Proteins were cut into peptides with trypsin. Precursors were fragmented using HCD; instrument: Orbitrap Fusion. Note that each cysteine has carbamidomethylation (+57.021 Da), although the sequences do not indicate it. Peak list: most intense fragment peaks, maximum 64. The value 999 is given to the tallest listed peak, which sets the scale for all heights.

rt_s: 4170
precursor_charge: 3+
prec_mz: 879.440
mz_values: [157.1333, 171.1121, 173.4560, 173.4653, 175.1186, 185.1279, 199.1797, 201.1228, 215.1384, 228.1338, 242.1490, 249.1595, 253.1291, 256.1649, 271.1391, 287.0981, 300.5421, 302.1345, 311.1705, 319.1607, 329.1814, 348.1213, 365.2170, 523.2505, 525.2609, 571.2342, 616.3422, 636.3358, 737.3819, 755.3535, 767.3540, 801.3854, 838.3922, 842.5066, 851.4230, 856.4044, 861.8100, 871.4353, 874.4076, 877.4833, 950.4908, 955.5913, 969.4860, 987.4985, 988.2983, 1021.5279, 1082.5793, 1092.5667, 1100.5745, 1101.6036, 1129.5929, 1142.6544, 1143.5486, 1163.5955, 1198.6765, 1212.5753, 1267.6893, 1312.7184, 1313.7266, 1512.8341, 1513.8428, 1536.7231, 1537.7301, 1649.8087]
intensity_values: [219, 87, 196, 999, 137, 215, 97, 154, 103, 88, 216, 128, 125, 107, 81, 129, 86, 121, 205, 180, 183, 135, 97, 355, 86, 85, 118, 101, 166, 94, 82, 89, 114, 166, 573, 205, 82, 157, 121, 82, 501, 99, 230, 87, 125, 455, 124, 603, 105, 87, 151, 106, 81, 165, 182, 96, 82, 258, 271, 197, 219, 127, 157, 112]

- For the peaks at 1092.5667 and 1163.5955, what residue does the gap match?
  The interval measures 71.0288 and matches alanine (A), residue mass 71.0371.

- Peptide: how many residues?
  28 residues.

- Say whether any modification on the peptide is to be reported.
  Negative.

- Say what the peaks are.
  m/z 319.1607: y3 +GDK
m/z 523.2505: y5 +GF
m/z 636.3358: y6 +L
m/z 737.3819: y7 +T
m/z 851.4230: y8 +N
m/z 950.4908: y9 +V
m/z 1021.5279: y10 +A
m/z 1092.5667: y11 +A
m/z 1163.5955: y12 +A
m/z 1536.7231: y17
m/z 1649.8087: y18 +I
m/z 185.1279: b2 +AL
m/z 256.1649: b3 +A
m/z 874.4076: b9
m/z 987.4985: b10 +I
m/z 1100.5745: b11 +I
m/z 302.1345: y3-NH3
m/z 755.3535: b8-H2O
m/z 856.4044: b9-H2O
m/z 969.4860: b10-H2O
m/z 1082.5793: b11-H2O
m/z 157.1333: a2
m/z 171.1121: int(IG)
m/z 215.1384: int(TI)
m/z 228.1338: int(IGG)
m/z 242.1490: int(AAV)
m/z 287.0981: int(GGGD)
m/z 311.1705: int(NTL-H2O)
m/z 329.1814: int(NTL)
m/z 1537.7301: y17 iso1

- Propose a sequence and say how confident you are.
  ALAETDATTIIGGGDSAAAVNTLGFGDK
ID confidence: 99%